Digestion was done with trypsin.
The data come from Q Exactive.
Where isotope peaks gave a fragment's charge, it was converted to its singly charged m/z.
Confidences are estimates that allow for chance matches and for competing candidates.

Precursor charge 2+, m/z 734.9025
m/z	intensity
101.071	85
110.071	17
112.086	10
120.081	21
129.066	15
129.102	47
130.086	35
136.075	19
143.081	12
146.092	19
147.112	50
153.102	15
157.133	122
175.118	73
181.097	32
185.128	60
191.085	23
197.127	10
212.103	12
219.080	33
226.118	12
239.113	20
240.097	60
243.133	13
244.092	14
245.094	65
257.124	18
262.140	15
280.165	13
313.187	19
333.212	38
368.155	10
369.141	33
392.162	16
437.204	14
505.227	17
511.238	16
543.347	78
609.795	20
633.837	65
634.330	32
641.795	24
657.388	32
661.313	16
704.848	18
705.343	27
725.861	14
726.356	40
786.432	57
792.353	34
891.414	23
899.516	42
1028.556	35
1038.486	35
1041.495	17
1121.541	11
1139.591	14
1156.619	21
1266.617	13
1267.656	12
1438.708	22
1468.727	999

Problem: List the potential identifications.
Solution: AIQQEIENPLSVK - 0.99

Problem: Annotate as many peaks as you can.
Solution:
147.112: y1
333.212: y3
543.347: y5
657.388: y6
786.432: y7
899.516: y8
1028.556: y9
1156.619: y10
185.128: b2
313.187: b3
129.102: y1-H2O
130.086: y1-NH3
1139.591: y10-NH3
1267.656: y11-NH3
633.837: y11-H2O²⁺
634.330: y11-NH3²⁺
157.133: a2
101.071: immonium Q

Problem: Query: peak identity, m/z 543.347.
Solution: At m/z 543.347: y5, corresponding to the last 5 residues (PLSVK), charge 1+.

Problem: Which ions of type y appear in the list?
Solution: y1, y3, y5, y6, y7, y8, y9 and y10.

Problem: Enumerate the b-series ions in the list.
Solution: b2 and b3.

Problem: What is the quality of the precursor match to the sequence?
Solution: Against the calculated m/z of 734.9039, the error is -1.9 ppm.